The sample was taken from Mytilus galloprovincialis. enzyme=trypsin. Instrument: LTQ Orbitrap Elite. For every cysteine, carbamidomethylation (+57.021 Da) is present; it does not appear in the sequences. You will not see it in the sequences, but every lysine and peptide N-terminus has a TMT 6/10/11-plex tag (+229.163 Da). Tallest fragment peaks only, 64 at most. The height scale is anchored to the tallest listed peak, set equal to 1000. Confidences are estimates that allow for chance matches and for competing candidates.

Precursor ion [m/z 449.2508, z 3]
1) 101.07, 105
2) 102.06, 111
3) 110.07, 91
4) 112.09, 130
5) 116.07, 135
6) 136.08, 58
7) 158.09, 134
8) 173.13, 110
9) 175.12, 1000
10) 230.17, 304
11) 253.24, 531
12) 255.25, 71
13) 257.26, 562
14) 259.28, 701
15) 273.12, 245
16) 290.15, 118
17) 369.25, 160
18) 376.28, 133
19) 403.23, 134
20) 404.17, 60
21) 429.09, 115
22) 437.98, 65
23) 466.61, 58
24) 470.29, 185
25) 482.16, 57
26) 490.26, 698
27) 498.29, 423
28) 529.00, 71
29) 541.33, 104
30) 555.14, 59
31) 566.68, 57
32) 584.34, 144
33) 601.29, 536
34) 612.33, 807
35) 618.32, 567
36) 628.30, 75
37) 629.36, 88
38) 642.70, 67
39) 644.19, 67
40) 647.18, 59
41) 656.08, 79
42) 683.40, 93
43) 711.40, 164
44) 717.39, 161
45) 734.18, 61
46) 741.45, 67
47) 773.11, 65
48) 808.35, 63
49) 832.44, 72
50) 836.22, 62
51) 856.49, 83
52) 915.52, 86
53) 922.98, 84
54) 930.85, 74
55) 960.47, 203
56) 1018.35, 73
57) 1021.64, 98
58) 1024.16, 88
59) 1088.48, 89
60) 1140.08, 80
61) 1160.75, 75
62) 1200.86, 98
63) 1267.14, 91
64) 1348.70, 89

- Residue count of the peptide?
  The peptide has 9 residues.

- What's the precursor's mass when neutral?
  Taking the proton mass 1.00728 off the m/z and then multiplying by 3 gives 1344.731 Da.

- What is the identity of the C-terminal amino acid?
  That is arginine (R).

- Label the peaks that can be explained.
  175.12	y1
290.15	y2
403.23	y3
490.26	y4
618.32	y5
717.39	y6
960.47	y8
629.36	b3
856.49	b5
158.09	y1-NH3
273.12	y2-NH3
601.29	y5-NH3
498.29	b2-NH3
612.33	b3-NH3
711.40	b4-NH3
101.07	imm. Q
102.06	imm. E
112.09	imm. R-NH3
230.17	intact tag

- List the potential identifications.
  RENVQSIDR
How sure: near certain, 99%

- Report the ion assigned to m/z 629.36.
  At m/z 629.36 the ion is b3, which denotes the first 3 residues (REN), charge 1+.

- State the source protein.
  60 kDa SS-A/Ro ribonucleoprotein (MGAL_10B028108, A0A8B6BMA9), residues 63 to 71.

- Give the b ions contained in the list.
  b3 and b5.